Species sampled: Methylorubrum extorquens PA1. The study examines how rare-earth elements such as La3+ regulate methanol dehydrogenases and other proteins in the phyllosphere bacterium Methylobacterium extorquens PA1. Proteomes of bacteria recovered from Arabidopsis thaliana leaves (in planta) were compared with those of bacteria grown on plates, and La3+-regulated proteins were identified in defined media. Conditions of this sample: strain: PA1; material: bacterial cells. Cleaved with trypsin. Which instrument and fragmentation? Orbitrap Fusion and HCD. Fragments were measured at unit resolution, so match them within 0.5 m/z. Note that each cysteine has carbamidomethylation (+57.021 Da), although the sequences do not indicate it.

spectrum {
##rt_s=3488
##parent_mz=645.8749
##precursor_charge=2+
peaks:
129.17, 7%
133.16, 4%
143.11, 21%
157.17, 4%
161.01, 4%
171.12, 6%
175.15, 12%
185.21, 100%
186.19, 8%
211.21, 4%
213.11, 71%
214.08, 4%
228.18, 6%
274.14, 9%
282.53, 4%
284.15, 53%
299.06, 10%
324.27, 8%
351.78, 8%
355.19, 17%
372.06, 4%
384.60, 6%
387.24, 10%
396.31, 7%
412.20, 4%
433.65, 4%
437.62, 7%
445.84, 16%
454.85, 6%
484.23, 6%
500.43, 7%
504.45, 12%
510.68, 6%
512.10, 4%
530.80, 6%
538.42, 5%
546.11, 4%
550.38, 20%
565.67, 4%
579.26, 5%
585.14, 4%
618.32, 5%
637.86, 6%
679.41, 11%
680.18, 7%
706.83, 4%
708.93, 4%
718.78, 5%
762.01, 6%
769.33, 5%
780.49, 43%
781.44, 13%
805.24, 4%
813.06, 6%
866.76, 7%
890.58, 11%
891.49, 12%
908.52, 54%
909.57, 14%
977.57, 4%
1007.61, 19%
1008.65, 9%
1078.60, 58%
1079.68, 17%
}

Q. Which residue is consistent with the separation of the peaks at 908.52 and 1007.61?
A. Spacing 99.09 -> valine (V), residue mass 99.07.

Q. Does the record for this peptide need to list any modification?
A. No, none.

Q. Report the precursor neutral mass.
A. 1289.735 Da; that is (m/z − 1.00728) times 2.

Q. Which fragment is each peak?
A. 175.15 is y1+; 274.14 is y2+; 387.24 is y3+; 550.38 is y4+; 679.41 is y5+; 780.49 is y6+; 908.52 is y7+; 454.85 is y7++; 1007.61 is y8+; 504.45 is y8++; 1078.60 is y9+; 213.11 is b2+; 284.15 is b3+; 157.17 is y1-H2O+; 890.58 is y7-H2O+; 891.49 is y7-NH3+; 445.84 is y7-H2O++; 185.21 is a2+; 781.44 is y6+ M+1; 909.57 is y7+ M+1; 1008.65 is y8+ M+1; 1079.68 is y9+ M+1

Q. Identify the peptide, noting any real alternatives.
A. LVAVQTEYLVR, probability 99%

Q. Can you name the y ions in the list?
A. y1, y2, y3, y4, y5, y6, y7, y8 and y9.

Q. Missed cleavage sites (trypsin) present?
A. Missed sites: 0.